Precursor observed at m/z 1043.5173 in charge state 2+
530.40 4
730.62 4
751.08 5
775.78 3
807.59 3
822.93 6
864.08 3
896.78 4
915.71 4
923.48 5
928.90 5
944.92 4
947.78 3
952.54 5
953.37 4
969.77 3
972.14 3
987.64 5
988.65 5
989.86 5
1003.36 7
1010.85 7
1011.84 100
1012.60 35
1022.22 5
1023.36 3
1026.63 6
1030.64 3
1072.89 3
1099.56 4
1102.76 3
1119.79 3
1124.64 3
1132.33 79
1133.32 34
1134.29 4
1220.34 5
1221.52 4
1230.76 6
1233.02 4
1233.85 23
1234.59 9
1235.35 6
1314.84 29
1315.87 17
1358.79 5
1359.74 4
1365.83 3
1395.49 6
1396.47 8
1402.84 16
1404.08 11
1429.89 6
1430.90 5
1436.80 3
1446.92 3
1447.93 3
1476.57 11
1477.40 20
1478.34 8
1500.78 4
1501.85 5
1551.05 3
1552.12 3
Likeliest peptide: TEELLAAQQDKM(ox)QYVFR
ID confidence: high, 90%
Also possible: none in contention
Modifications: oxidation on M12; Elemental formula: C91H144N24O30S; Precursor mass error: -0.0 ppm; Intensity explained: 10%; Bonds covered: 8 of 16; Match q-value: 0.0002; Measured neutral mass: 2085.020 Da; Residues the ladder does not order: T1-E3, K11-R17
Fragment ions: 1429.89 is y_11; 1230.76 is y_9; 987.64 is y_7; 1501.85 is y_12 isotope; 1430.90 is y_11 isotope; 1358.79 is y_10; 751.08 is y_12^2+; 1359.74 is y_10 isotope; 1500.78 is y_12; 1099.56 is b_10; 1102.76 is y_8; 864.08 is y_14^2+; 807.59 is y_13^2+

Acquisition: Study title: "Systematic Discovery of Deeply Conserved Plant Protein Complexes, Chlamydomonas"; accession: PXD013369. The specimen is from Chlamydomonas reinhardtii. Conditions of this sample: run type: fraction series; strain: UTEX 2337 (cell wall-less); material: whole cells; extract: nuclear extract (CelLytic PN kit); method: size exclusion fractionation (BioSep-SEC-s4000), Orbitrap Fusion; fraction: 27. Proteolysis was carried out with trypsin. The fragment scans are low resolution (about ±0.5 m/z).